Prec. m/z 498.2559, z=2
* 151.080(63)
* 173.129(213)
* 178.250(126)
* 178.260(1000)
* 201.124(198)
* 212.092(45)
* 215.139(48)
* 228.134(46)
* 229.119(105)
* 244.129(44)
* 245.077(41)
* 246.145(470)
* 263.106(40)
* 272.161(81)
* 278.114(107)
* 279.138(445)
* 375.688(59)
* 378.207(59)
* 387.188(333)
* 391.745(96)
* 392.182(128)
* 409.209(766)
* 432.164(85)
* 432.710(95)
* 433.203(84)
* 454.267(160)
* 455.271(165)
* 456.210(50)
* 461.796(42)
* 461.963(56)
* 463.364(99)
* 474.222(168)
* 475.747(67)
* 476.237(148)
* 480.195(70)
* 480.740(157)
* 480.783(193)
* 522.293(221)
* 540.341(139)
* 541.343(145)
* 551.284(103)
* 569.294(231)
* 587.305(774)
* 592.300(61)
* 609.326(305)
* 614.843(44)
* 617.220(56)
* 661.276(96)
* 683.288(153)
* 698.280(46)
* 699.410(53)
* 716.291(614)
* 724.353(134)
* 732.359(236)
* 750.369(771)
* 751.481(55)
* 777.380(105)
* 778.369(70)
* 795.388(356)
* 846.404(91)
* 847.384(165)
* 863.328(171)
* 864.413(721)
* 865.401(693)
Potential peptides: {"SLADSLYNL": 0.99}
Mods: none
Formula: C44H70N10O16
Theoretical neutral mass: 994.4971 Da
Error: +0.1 ppm
Share of listed intensity explained: 54%
Cleavages seen: 7 of 8
Neutral mass: 994.497 Da
Ion assignments:
173.129,a2
201.124,b2
228.134,y2-H2O
229.119,y2-NH3
246.145,y2
272.161,b3
278.114,YN internal
387.188,b4
392.182,y3-NH3
409.209,y3
456.210,b5-H2O
474.222,b5
522.293,y4
569.294,b6-H2O
587.305,b6
592.300,y5-NH3
609.326,y5
724.353,y6
732.359,b7-H2O
750.369,b7
777.380,y7-H2O
778.369,y7-NH3
795.388,y7
846.404,b8-H2O
847.384,b8-NH3
864.413,b8

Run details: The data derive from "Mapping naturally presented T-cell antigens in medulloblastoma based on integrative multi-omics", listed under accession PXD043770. Taxonomy: Homo sapiens. The sample: material: brain tumor tissue; clinical group: medulloblastoma; extract: HLA class I immunoprecipitation (W6/32). The peptides were analyzed without enzymatic digestion. Spectra from Orbitrap Fusion Lumos, fragmentation method CID.